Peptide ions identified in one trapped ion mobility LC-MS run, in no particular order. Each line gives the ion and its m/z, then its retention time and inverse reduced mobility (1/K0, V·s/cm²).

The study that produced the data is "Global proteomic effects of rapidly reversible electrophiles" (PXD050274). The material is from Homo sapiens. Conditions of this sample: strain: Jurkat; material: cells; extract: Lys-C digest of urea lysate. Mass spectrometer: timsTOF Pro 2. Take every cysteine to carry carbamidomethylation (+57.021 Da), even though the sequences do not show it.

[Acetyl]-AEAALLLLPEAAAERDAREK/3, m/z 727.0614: 44.4 min, 1/K0 0.918
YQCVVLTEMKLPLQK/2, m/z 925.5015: 37.6 min, 1/K0 1.191
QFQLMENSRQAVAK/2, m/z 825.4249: 25.7 min, 1/K0 1.075
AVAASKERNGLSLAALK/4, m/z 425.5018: 24.9 min, 1/K0 0.725
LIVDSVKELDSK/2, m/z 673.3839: 28.7 min, 1/K0 0.988
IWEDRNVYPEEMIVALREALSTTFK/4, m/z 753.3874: 54.6 min, 1/K0 0.937
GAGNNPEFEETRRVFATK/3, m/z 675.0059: 25.9 min, 1/K0 0.885
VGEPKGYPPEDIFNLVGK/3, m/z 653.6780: 39.4 min, 1/K0 0.813
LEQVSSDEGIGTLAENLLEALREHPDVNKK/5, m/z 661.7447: 47.1 min, 1/K0 0.838
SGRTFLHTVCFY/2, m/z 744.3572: 33.1 min, 1/K0 0.995
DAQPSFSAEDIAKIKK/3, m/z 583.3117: 27.7 min, 1/K0 0.848
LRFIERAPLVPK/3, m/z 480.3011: 28.1 min, 1/K0 0.818
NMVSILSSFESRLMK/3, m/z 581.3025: 47.8 min, 1/K0 0.820
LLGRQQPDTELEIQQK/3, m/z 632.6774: 26.0 min, 1/K0 0.851
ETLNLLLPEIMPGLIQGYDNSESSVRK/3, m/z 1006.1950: 50.3 min, 1/K0 1.159
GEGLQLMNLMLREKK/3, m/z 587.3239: 35.8 min, 1/K0 0.846
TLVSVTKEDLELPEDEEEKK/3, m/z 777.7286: 30.1 min, 1/K0 0.993
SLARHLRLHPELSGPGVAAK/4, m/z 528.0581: 22.9 min, 1/K0 0.842
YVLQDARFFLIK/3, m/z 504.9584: 40.4 min, 1/K0 0.804
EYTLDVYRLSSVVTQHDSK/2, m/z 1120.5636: 36.1 min, 1/K0 1.262
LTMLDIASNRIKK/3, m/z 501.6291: 29.8 min, 1/K0 0.782
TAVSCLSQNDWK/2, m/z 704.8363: 27.2 min, 1/K0 0.965
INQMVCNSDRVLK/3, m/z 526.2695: 22.9 min, 1/K0 0.785
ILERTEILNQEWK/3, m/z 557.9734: 31.0 min, 1/K0 0.803
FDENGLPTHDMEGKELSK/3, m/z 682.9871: 25.6 min, 1/K0 0.918
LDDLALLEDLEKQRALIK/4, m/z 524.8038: 42.1 min, 1/K0 0.777